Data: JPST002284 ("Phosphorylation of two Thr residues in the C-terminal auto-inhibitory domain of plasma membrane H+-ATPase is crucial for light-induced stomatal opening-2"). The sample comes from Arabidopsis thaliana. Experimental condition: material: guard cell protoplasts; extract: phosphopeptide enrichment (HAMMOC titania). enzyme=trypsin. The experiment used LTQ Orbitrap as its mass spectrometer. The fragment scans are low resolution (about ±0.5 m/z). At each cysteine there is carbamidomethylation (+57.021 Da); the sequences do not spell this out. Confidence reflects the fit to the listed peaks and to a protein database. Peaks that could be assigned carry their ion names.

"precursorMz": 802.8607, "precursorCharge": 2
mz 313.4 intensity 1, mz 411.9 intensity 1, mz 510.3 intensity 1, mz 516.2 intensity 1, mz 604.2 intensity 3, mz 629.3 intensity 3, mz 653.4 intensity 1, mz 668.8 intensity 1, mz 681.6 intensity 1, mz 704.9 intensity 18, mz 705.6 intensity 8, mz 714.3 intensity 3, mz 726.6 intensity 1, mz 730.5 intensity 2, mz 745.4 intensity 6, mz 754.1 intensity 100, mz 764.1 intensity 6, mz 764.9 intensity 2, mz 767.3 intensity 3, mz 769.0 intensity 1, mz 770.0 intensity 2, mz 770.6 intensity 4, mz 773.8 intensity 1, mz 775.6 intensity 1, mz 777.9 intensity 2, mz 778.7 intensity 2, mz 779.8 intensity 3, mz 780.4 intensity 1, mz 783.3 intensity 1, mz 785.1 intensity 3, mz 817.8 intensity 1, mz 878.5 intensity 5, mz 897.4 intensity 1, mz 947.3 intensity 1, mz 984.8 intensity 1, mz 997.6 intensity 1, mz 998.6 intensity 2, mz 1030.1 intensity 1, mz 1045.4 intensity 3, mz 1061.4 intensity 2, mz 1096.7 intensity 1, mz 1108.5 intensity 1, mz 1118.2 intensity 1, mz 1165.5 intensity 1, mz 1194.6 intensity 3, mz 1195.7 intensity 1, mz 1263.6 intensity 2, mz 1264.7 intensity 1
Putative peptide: unassigned
Precursor neutral mass: 1603.707 Da